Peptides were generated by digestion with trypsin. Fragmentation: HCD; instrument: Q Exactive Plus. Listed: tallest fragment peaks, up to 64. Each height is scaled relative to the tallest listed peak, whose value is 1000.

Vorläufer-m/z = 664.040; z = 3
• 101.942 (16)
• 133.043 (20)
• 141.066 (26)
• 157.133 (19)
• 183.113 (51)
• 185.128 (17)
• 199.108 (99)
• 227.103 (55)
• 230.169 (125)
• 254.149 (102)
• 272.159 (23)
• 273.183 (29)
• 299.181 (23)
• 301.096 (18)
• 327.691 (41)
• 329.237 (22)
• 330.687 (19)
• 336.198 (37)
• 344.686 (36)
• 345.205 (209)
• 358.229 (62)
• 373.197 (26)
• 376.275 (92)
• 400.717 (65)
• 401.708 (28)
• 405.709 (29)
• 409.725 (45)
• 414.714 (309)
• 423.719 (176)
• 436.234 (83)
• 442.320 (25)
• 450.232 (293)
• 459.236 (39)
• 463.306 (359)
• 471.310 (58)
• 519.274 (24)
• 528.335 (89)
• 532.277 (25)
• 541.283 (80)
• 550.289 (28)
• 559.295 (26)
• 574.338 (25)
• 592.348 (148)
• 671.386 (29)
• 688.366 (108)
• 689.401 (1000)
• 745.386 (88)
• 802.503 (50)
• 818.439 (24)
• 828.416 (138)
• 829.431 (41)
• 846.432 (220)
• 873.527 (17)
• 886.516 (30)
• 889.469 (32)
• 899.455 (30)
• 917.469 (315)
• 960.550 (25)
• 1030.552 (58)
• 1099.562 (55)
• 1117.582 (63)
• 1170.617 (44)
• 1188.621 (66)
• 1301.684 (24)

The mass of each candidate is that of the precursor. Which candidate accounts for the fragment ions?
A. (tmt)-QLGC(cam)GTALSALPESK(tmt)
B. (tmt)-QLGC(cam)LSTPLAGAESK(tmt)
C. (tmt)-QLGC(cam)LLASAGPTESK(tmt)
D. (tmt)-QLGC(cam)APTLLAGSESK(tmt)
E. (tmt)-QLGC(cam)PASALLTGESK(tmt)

(tmt)-QLGC(cam)GTALSALPESK(tmt) (A). b and y ion matches: 17 for A, 7 for B, 7 for C, 7 for D and 7 for E.

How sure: 99%
Fragment annotation: 376.275 [y1 +K(tmt)]; 463.306 [y2 +S]; 592.348 [y3 +E]; 689.401 [y4 +P]; 345.205 [y4^2]; 873.527 [y6 +AL]; 960.550 [y7 +S]; 358.229 [b1 +(tmt)-Q]; 471.310 [b2 +L]; 528.335 [b3 +G]; 688.366 [b4 +C(cam)]; 745.386 [b5 +G]; 846.432 [b6 +T]; 917.469 [b7 +A]; 1030.552 [b8 +L]; 1117.582 [b9 +S]; 1188.621 [b10 +A]; 574.338 [y3-18]; 671.386 [y4-18]; 336.198 [y4-18^2]; 828.416 [b6-18]; 899.455 [b7-18]; 1099.562 [b9-18]; 1170.617 [b10-18]; 818.439 [a6]; 889.469 [a7]; 157.133 [int AL-28]; 185.128 [int AL]; 199.108 [int PE-28]; 227.103 [int PE]; 254.149 [int ALS-18]; 272.159 [int ALS]; 133.043 [imm. C(cam)]; 230.169 [intact tag]